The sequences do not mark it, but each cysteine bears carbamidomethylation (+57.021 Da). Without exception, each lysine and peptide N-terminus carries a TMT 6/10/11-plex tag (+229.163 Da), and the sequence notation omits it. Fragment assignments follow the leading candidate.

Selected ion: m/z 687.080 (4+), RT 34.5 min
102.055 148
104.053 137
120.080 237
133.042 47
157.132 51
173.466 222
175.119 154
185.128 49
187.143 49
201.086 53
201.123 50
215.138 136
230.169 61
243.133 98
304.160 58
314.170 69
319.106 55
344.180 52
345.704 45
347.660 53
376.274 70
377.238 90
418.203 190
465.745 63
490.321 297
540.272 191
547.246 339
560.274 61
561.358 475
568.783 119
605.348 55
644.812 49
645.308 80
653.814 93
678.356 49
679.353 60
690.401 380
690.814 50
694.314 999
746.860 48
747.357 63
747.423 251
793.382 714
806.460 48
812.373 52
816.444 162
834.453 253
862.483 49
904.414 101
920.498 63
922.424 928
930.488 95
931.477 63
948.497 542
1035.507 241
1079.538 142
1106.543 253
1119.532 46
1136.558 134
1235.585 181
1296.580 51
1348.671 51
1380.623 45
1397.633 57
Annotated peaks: 175.119 y1; 304.160 y2; 418.203 y3; 547.246 y4; 694.314 y5; 347.660 y5(2+); 793.382 y6; 922.424 y7; 1035.507 y8; 1106.543 y9; 1235.585 y10; 1348.671 y11; 377.238 b1; 490.321 b2; 561.358 b3; 690.401 b4; 747.423 b5; 834.453 b6; 948.497 b7; 1079.538 b8; 1136.558 b9; 1296.580 b10; 1397.633 b11; 904.414 y7-18; 816.444 b6-18; 930.488 b7-18; 931.477 b7-17; 1119.532 b9-17; 806.460 a6; 920.498 a7; 157.132 IA-28 internal; 185.128 IA internal; 187.143 TL-28 internal; 201.086 AE internal; 215.138 TL internal; 243.133 LE internal; 314.170 IAE internal; 319.106 GCT internal; 344.180 TLE internal; 102.055 imm(E); 104.053 imm(M); 120.080 imm(F); 133.042 imm(C(cam)); 230.169 tag ion
Putative peptide: FIAEGSNMGCTLEAIEVFENER (confident)
Mods: only the fixed ones | Elemental formula: C115[13C]4H186N29[15N]O40S2 | Calculated monoisotopic mass: 2744.2989 Da | Intensity explained: 85% | Cleavages seen: 21 of 21 | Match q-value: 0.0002 | Protein match: Glutamate dehydrogenase (CTHT_0027970, G0S7F6) | Organism: Chaetomium thermophilum

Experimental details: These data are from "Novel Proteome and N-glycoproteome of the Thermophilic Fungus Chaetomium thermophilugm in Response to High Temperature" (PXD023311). Organism(s): Thermochaetoides thermophila. The proteins had been digested by trypsin. Acquisition details: instrument Q Exactive Plus, fragmentation HCD.